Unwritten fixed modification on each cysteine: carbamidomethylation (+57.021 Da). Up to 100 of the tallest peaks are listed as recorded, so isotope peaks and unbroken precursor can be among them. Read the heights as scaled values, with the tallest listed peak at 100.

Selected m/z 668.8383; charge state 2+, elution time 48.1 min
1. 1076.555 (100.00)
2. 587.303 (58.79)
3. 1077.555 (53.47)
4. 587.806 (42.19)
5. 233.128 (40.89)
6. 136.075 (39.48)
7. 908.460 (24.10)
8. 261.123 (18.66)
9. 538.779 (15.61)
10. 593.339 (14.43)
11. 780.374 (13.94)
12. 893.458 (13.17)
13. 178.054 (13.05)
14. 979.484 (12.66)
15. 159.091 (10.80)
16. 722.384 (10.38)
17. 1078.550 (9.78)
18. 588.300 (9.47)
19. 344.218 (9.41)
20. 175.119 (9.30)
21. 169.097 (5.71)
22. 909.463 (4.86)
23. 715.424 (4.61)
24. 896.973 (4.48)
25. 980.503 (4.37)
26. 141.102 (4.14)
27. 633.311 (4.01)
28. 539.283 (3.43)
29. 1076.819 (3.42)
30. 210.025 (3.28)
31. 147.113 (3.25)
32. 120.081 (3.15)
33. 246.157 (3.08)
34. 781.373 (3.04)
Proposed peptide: YPPAWEYLAAR (confidence 0.99)
PTMs: none | Molecular formula: C65H89N15O16 | Theoretical neutral mass: 1335.6612 Da | Mass error: +0.7 ppm | Explained intensity: 82% | Cleavages seen: 7 of 10 | Source protein: Terpene synthase (RAM_16480, A0A9R0U8G6) | Protein positions: 230-240 | Precursor neutral mass: 1335.662 Da | Order not fixed by the main ion series: P3-A4, Y7-A9
Peak labels: imm(Y) 136.075, int. PA-CO 141.102, imm(W) 159.091, int. PA 169.097, y1 175.119, a2 233.128, y2 246.157, b2 261.123, y9^2 538.779, y9^2 isotope 539.283, y10^2 587.303, y10^2 isotope 587.806, y5 593.339, y6 722.384, y7 908.460, y7 isotope 909.463, y9 1076.555, y9 isotope 1077.555, y9 2nd isotope 1078.550

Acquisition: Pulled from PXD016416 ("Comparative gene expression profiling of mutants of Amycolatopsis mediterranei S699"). The sample was obtained from Amycolatopsis mediterranei S699. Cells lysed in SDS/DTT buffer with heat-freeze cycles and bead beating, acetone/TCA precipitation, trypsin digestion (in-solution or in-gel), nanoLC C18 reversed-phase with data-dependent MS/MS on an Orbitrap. The sample: material: cells. Digestion enzyme: trypsin. Source instrument: Q Exactive.